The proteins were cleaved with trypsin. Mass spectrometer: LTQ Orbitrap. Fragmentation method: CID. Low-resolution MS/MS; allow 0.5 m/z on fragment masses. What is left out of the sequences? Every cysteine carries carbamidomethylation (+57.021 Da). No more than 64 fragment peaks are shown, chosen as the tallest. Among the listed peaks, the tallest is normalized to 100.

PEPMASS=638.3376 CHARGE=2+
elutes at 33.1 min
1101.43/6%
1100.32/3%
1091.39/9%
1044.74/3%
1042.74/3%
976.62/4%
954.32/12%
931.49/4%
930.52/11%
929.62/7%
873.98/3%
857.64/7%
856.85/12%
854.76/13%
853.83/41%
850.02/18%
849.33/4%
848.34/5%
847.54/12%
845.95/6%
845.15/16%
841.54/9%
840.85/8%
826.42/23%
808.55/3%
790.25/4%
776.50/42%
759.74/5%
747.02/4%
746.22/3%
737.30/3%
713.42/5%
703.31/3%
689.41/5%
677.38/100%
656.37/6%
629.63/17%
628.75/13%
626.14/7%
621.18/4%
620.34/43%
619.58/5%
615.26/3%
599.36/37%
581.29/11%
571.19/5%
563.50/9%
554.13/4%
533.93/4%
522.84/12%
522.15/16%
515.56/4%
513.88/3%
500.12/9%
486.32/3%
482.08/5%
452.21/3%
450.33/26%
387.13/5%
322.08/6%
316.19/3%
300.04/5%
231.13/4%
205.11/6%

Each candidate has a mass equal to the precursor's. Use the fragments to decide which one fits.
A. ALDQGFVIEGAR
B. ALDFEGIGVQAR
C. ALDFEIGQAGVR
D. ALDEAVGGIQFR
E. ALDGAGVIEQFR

D, ALDEAVGGIQFR. b and y ions that find a matching peak: 5 for A, 6 for B, 7 for C, 17 for D and 9 for E.

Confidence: high
Annotation: 677.38 = y(6), 620.34 = y(5), 776.50 = y(7), 599.36 = b(6), 450.33 = y(3), 826.42 = b(9), 629.63 = parent-H2O++, 954.32 = b(10), 847.54 = y(8), 581.29 = b(6)-H2O, 563.50 = y(4), 500.12 = b(5), 1091.39 = y(10), 322.08 = y(2), 1101.43 = b(11), 656.37 = b(7), 300.04 = b(3), 482.08 = b(5)-H2O, 713.42 = b(8), 976.62 = y(9), 621.18 = y(5) isotope, 808.55 = b(9)-H2O